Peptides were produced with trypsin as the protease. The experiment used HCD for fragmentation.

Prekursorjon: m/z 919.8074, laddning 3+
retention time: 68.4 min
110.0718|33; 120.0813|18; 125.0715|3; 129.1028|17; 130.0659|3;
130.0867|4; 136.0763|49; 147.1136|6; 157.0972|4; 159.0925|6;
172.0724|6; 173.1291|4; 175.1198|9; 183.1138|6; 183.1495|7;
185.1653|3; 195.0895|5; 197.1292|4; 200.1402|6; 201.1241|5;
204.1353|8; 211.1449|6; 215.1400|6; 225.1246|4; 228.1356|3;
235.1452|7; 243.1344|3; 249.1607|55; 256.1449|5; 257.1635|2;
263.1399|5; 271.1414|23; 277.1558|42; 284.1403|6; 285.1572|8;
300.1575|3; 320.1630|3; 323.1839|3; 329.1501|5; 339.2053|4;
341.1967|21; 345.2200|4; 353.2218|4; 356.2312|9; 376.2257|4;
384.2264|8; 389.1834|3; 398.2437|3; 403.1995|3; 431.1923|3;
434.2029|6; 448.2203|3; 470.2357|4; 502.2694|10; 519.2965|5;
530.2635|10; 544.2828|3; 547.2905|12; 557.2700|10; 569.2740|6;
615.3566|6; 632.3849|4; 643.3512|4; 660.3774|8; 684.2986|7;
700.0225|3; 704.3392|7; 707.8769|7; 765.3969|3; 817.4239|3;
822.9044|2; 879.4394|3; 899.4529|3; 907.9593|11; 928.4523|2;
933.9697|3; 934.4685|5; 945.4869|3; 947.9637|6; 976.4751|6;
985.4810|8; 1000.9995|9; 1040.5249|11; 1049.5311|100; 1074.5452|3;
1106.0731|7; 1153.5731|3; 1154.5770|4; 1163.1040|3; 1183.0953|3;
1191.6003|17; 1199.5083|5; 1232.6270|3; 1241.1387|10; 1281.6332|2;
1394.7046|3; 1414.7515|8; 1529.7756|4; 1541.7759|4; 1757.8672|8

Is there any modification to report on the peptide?
No, nothing to report.

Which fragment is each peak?
H immonium 110.0718; F immonium 120.0813; y1-H2O 129.1028; y1-NH3 130.0867; Y immonium 136.0763; y1 147.1136; int VG 157.0972; W immonium 159.0925; int GN 172.0724; int IP-CO 183.1495; int HG 195.0895; int NI-CO 200.1402; y2 204.1353; int IP 211.1449; int LE-CO 215.1400; int LE-H2O 225.1246; int NI 228.1356; int YV-CO 235.1452; int LE 243.1344; a2 249.1607; int PW-CO 256.1449; int YV 263.1399; int VGN 271.1414; b2 277.1558; int PW 284.1403; int GNI 285.1572; int YVG 320.1630; y3-H2O 323.1839; y3 341.1967; b3 376.2257; int VGNI 384.2264; int YVGN 434.2029; y4 470.2357; a5 519.2965; b5-NH3 530.2635; b5 547.2905; y5 557.2700; int PWGID 569.2740; b6-NH3 643.3512; b6 660.3774; int PWGIDD 684.2986; y6 704.3392; y12^2+ 707.8769; y13^2+ 765.3969; y7 817.4239; y14^2+ 822.9044; y15^2+ 879.4394; y16-NH3^2+ 899.4529; y16^2+ 907.9593; y8-NH3 928.4523; y8 945.4869; y17^2+ 1000.9995; y18-H2O^2+ 1040.5249; y18^2+ 1049.5311; y19^2+ 1106.0731; y20-NH3^2+ 1154.5770; y20^2+ 1163.1040; y21-NH3^2+ 1183.0953; y21^2+ 1191.6003; y22-NH3^2+ 1232.6270; y22^2+ 1241.1387; y12 1414.7515; y13 1529.7756; y15 1757.8672

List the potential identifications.
IYVGNIPWGIDDARLEQLFSEHGK 99%